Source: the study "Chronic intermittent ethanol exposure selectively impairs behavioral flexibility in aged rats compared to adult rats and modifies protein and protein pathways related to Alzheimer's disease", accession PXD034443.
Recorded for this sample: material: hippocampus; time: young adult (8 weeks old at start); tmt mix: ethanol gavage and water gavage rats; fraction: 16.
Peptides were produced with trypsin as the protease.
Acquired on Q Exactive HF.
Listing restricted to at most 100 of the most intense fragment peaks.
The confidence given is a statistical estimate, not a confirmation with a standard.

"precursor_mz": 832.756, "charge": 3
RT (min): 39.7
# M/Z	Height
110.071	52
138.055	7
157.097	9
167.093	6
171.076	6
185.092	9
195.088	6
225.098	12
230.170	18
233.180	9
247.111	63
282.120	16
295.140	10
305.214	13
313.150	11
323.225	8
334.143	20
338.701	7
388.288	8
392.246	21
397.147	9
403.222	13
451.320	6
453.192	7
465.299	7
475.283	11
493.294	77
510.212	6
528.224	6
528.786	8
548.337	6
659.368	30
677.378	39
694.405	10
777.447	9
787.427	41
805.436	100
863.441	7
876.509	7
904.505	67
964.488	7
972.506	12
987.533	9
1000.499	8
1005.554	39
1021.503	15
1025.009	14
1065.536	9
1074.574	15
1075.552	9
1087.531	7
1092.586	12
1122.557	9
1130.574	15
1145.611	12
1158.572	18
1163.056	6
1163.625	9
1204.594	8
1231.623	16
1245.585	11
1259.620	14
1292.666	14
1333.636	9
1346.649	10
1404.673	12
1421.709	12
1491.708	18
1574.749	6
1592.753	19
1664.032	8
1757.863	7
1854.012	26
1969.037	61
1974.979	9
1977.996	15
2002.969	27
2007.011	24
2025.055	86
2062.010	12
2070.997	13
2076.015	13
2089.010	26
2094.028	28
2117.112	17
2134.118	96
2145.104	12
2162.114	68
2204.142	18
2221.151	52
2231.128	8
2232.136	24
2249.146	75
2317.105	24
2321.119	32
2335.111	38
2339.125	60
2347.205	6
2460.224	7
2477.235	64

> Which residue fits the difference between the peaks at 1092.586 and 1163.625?
Peak-to-peak difference 71.039; matches alanine (A), residue mass 71.037.

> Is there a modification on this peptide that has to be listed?
Yes, modified as follows: a TMTpro tag on the N-terminus and a TMTpro tag on K12.

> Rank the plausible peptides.
* (+304.21)-STPSQVTSAEEK(+304.21)DGHSPM [99%]

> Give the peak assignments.
* 805.436 = b5
* 493.294 = b2
* 904.505 = b6
* 247.111 = y2
* 1969.037 = b13
* 110.071 = Imm-H
* 787.427 = b5-H2O
* 677.378 = b4
* 1005.554 = b7
* 659.368 = b4-H2O
* 1854.012 = b12
* 2232.136 = b16-H2O
* 392.246 = b1
* 334.143 = y3
* 1592.753 = y12
* 1491.708 = y11
* 282.120 = internal-GHS
* 1074.574 = b8-H2O
* 1292.666 = b10
* 305.214 = cleaved tag
* 1421.709 = b11
* 1092.586 = b8
* 2145.104 = b15-H2O
* 1145.611 = b9-H2O
* 225.098 = internal-HS
* 1404.673 = y10
* 475.283 = b2-H2O
* 313.150 = internal-PSQ
* 295.140 = internal-PSQ-H2O
* 1075.552 = y7
* 185.092 = internal-PS
* 777.447 = a5
* 1333.636 = y9
* 1163.625 = b9
* 157.097 = internal-PS-CO
* 397.147 = internal-DGHS
* 1204.594 = y8
* 876.509 = a6
* 465.299 = a2
* 453.192 = y4-H2O
* 548.337 = internal-K(+304.21)D
* 2347.205 = b17
* 195.088 = internal-GH
* 1574.749 = y12-H2O
* 528.224 = y5
* 510.212 = y5-H2O
* 167.093 = internal-GH-CO

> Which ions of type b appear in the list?
b1, b2, b4, b5, b6, b7, b8, b9, b10, b11, b12, b13 and b17.

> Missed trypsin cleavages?
The number of missed sites is 1: after K12.

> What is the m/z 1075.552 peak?
m/z 1075.552 is due to y7, that is, the last 7 residues (KDGHSPM), charge 1+.